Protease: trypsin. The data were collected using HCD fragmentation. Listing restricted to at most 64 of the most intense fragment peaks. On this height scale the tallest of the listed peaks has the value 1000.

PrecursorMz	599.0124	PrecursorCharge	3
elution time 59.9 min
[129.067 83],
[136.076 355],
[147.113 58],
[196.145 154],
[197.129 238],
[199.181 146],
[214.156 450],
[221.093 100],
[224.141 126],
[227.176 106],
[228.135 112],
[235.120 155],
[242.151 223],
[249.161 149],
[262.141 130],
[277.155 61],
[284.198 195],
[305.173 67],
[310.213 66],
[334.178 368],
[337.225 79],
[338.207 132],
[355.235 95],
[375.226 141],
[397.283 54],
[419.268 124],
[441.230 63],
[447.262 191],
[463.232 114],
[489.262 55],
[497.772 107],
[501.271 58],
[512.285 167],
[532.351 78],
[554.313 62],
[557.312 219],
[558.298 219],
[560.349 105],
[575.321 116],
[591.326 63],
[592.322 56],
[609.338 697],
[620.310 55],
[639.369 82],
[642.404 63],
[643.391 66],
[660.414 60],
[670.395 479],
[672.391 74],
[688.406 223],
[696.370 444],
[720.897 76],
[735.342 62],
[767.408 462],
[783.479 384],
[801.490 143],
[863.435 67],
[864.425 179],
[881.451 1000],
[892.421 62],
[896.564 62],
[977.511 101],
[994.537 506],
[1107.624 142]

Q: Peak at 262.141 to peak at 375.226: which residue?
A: They sit 113.085 apart, and that matches leucine or isoleucine (L/I) (residue mass 113.084).

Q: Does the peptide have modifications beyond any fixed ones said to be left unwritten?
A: Modifications to report: none.

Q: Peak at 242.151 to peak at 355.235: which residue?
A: The difference is 113.084, which corresponds to leucine or isoleucine (L/I), residue mass 113.084.

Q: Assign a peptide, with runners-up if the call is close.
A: QIIYGLLLNASPHLDK
Confidence in the match: high, 99%

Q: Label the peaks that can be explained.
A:
136.076  immonium Y
147.113  y1
199.181  int II-28
214.156  a2
221.093  int YG
224.141  b2-18
227.176  int II
228.135  int LN
235.120  int PH
242.151  b2
249.161  int IY-28
262.141  y2
277.155  int IY
284.198  int GLL
305.173  y5^2+
334.178  int IYG
337.225  b3-18
338.207  b3-17
355.235  b3
375.226  y3
397.283  int GLLL
441.230  y8^2+
447.262  int IIYG
463.232  int PHLD
489.262  y9-17^2+
497.772  y9^2+
501.271  b4-17
512.285  y4
554.313  y10^2+
557.312  b5-18
558.298  b5-17
575.321  b5
591.326  y5-18
609.338  y5
639.369  y12^2+
660.414  a6
670.395  b6-18
688.406  b6
696.370  y6
720.897  y13^2+
767.408  y7
783.479  b7-18
801.490  b7
863.435  y8-18
864.425  y8-17
881.451  y8
896.564  b8-18
977.511  y9-17
994.537  y9
1107.624  y10